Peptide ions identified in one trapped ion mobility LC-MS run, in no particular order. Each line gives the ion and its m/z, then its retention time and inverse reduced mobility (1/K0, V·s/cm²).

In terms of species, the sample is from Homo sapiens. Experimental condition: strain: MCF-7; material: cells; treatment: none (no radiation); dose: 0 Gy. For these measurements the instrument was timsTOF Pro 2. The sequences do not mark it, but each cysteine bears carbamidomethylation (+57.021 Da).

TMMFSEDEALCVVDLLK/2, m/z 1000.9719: 83.6 min, 1/K0 1.199
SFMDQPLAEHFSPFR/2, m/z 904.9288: 59.8 min, 1/K0 1.132
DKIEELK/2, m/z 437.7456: 8.7 min, 1/K0 0.813
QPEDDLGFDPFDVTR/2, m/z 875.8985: 66.1 min, 1/K0 1.087
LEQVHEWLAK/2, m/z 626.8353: 21.9 min, 1/K0 0.941
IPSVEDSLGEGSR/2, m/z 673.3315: 26.5 min, 1/K0 0.973
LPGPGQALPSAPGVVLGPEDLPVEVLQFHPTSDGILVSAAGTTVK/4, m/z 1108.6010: 84.8 min, 1/K0 1.252
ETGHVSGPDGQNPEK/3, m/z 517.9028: 4.2 min, 1/K0 0.783
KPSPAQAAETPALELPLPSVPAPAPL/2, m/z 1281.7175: 80.6 min, 1/K0 1.321
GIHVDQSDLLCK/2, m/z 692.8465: 24.6 min, 1/K0 1.026
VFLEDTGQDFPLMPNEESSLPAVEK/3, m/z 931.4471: 76.0 min, 1/K0 0.998
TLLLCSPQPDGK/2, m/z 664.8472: 28.4 min, 1/K0 0.953
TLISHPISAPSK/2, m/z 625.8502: 13.0 min, 1/K0 0.965
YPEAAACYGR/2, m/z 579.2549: 10.4 min, 1/K0 0.888
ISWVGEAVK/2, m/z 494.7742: 28.9 min, 1/K0 0.838
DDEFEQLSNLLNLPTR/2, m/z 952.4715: 82.8 min, 1/K0 1.156
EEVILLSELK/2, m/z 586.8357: 88.9 min, 1/K0 0.922
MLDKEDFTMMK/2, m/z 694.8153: 30.8 min, 1/K0 1.002
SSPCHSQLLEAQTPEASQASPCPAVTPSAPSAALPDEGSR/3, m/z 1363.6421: 43.9 min, 1/K0 1.156
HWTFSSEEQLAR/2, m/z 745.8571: 26.1 min, 1/K0 1.031
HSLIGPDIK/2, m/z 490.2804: 14.9 min, 1/K0 0.833
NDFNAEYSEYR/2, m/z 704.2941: 20.9 min, 1/K0 0.978
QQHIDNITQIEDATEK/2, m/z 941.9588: 25.7 min, 1/K0 1.138
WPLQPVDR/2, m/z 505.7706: 29.7 min, 1/K0 0.855
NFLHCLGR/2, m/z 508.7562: 17.8 min, 1/K0 0.883
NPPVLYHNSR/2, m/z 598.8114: 6.7 min, 1/K0 0.947
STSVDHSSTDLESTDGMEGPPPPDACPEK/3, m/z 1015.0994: 26.8 min, 1/K0 1.023
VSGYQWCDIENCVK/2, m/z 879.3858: 42.9 min, 1/K0 1.089
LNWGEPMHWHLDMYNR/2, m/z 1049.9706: 55.0 min, 1/K0 1.195
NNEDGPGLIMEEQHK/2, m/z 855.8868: 18.5 min, 1/K0 1.057
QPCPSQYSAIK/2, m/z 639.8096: 11.7 min, 1/K0 0.951
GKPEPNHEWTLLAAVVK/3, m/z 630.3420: 46.1 min, 1/K0 0.839
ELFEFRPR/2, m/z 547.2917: 29.0 min, 1/K0 0.911
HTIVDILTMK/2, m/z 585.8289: 48.8 min, 1/K0 0.905
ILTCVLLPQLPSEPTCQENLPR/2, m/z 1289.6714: 72.4 min, 1/K0 1.338
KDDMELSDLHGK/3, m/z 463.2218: 9.5 min, 1/K0 0.788
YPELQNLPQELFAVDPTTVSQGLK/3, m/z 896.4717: 81.9 min, 1/K0 1.101
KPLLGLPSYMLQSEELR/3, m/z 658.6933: 61.0 min, 1/K0 0.882
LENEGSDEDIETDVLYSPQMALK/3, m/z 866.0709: 64.0 min, 1/K0 1.036
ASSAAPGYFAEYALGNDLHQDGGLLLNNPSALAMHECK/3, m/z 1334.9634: 73.6 min, 1/K0 1.309
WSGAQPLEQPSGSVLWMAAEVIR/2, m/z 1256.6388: 83.3 min, 1/K0 1.340
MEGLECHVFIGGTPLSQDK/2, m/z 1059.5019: 47.2 min, 1/K0 1.220
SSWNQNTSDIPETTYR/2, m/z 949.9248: 28.4 min, 1/K0 1.113
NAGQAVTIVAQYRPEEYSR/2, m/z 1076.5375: 34.3 min, 1/K0 1.264
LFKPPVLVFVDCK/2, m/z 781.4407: 60.6 min, 1/K0 1.079
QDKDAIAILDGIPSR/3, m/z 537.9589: 46.1 min, 1/K0 0.816
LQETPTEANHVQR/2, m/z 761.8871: 6.2 min, 1/K0 1.028
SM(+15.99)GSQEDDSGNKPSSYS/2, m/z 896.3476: 5.3 min, 1/K0 1.064
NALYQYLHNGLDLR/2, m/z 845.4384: 54.4 min, 1/K0 1.169
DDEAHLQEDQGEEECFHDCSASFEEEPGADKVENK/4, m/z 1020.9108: 30.2 min, 1/K0 1.069
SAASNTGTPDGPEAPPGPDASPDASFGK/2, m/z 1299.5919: 29.9 min, 1/K0 1.272
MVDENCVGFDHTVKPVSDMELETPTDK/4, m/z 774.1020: 44.0 min, 1/K0 0.995
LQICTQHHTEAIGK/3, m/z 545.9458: 7.8 min, 1/K0 0.867
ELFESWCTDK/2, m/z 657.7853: 38.8 min, 1/K0 0.958
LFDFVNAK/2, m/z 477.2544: 41.9 min, 1/K0 0.823
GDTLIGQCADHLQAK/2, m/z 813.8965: 20.3 min, 1/K0 1.120
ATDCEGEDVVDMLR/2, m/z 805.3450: 46.1 min, 1/K0 1.062
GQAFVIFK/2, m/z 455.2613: 38.4 min, 1/K0 0.813
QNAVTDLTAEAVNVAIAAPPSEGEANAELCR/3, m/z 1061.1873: 74.0 min, 1/K0 1.074
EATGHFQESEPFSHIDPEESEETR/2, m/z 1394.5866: 31.0 min, 1/K0 1.331
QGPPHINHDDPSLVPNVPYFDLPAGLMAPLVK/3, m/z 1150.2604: 81.6 min, 1/K0 1.099
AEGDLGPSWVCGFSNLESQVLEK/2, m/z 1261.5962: 80.3 min, 1/K0 1.333
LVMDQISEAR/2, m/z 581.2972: 25.7 min, 1/K0 0.888
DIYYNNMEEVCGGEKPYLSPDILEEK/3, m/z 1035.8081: 63.4 min, 1/K0 1.043
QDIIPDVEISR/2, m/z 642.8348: 46.1 min, 1/K0 0.944
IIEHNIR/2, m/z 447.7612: 1.5 min, 1/K0 0.826